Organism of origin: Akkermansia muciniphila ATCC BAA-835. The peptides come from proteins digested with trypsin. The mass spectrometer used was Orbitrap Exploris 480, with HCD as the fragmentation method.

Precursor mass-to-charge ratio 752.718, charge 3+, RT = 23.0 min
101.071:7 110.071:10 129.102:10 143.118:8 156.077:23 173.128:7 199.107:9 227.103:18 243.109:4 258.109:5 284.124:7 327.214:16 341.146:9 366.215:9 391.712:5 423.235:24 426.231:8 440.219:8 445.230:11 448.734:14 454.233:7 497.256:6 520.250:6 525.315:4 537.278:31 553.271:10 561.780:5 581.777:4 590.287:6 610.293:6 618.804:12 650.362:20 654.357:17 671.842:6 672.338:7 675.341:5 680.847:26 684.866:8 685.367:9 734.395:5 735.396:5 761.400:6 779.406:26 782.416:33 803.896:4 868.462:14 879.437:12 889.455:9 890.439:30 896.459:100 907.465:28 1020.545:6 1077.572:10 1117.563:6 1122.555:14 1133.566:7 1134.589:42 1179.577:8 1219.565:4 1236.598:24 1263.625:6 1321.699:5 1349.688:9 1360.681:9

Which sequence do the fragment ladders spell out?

The precursor's neutral mass is 2255.132 Da, given m/z 752.718 and charge 3+.

In the y series, reading runs from the C-terminus and begins at water plus a proton (19.018):
y1 156.077: +137.059 = H
y3 366.215: +210.138 = a gap that fits L/I + P (order open)
y4 423.235: +57.020 = G
y5 537.278: +114.043 = N
y6 650.362: +113.084 = L/I
y7 779.406: +129.044 = E
y8 907.465: +128.059 = Q
y9 1020.545: +113.080 = L/I
y10 1077.572: +57.027 = G
y11 1134.589: +57.017 = G
y12 1263.625: +129.036 = E
y13 1360.681: +97.056 = P
Last y -> MH+ (whole peptide): 895.46 = an open gap

b series, reading in from the N-terminus, initial value a proton (1.007):
b ion 327.214: +326.207 = an open gap
b ion 525.315: +198.101 = a gap that fits P + T (order open)
b ion 654.357: +129.042 = E
b ion 782.416: +128.059 = Q
b ion 896.459: +114.043 = N
b ion 1122.555: +226.096 = a gap that fits E + P (order open)
b ion 1179.577: +57.022 = G
b ion 1236.598: +57.021 = G
b ion 1349.688: +113.090 = L/I

That gives [gap 326.207][gap 198.101]EQNPEGGLQELNG[gap 210.138]H; these steps do not settle the rest. Mass does not tell L from I, so L stands for either.

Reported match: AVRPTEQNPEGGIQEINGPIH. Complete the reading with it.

326.207 = AVR (calculated 326.207)
198.101 = PT (calculated 198.100)
210.138 = PI (calculated 210.137)
Peptide mass: 2255.129 Da (calculated).

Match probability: 0.99
Labelled peaks: 101.071 Imm-Q, 110.071 Imm-H, 143.118 a2, 156.077 y1, 199.107 int. PT, 227.103 int. PE, 243.109 int. QN, 258.109 int. EQ, 284.124 int. PEG, 327.214 b3, 341.146 int. NPE, 366.215 y3, 391.712 b7 2+, 423.235 y4, 440.219 b8-NH3 2+, 445.230 y8-H2O 2+, 448.734 b8 2+, 454.233 y8 2+, 497.256 b9 2+, 520.250 y5-NH3, 525.315 b5, 537.278 y5, 553.271 b10-NH3 2+, 561.780 b10 2+, 581.777 b11-NH3 2+, 590.287 b11 2+, 610.293 b12-NH3 2+, 618.804 b12 2+, 650.362 y6, 654.357 b6, 671.842 y13-H2O 2+, 672.338 y13-NH3 2+, 675.341 b13 2+, 680.847 y13 2+, 761.400 y7-H2O, 779.406 y7, 782.416 b7, 803.896 b15 2+, 868.462 a8, 879.437 b8-NH3, 889.455 y8-H2O, 890.439 y8-NH3, 896.459 b8, 907.465 y8, 1020.545 y9, 1077.572 y10, 1117.563 y11-NH3, 1122.555 b10, 1134.589 y11, 1179.577 b11, 1219.565 b12-NH3, 1236.598 b12, 1263.625 y12, 1349.688 b13, 1360.681 y13